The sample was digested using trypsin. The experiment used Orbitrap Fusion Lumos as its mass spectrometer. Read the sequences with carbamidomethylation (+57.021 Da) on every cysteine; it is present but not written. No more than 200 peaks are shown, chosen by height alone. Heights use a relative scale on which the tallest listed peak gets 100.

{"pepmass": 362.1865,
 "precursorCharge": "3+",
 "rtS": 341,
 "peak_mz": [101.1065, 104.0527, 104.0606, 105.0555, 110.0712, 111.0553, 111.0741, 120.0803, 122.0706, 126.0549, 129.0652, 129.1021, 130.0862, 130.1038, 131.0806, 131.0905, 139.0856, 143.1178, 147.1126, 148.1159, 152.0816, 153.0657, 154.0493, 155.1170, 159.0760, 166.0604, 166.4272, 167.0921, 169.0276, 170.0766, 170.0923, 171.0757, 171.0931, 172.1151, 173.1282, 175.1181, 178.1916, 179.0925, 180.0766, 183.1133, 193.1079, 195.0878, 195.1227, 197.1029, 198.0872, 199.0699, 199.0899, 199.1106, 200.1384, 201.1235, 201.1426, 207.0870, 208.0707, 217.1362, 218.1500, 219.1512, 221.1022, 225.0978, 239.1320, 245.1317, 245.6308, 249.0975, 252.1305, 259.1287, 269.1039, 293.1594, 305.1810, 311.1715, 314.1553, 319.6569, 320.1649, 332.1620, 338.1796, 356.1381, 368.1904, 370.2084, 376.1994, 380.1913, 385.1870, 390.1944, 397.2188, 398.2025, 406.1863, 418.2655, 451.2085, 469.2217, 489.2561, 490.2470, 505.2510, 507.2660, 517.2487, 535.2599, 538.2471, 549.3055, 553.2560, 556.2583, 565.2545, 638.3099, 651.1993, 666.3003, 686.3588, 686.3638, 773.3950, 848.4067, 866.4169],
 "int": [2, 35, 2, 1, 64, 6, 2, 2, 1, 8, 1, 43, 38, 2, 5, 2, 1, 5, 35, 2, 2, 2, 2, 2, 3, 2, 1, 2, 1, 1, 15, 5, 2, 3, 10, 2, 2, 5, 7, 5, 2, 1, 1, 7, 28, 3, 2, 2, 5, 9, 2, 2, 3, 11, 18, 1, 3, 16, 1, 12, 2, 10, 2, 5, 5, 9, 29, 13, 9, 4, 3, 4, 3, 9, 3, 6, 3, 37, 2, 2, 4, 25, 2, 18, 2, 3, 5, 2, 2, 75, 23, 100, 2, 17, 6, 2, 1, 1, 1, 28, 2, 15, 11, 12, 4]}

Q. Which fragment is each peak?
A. y1 +K 147.11; y2 +A 218.15; y3 +S 305.18; y4 +L 418.27; y5 +M 549.31; y6 +H 686.36; y7 +S 773.40; b2 +(pyro)-QS 199.07; y1-H2O 129.10; y1-NH3 130.09; y2-H2O 200.14; y2-NH3 201.12; a2 171.08; int MLS-H2O 314.16; int MLS 332.16; int LSH 338.18; int SHM 356.14; int LSHM 469.22; immonium K 101.11; immonium M 104.05; immonium H 110.07; immonium M isotope 105.06; immonium H isotope 111.07; y1-H2O isotope 130.10; y1-NH3 isotope 131.09; y1 isotope 148.12; y2 isotope 219.15

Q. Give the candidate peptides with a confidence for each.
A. (pyro)-QSLSHMLSAK (99%)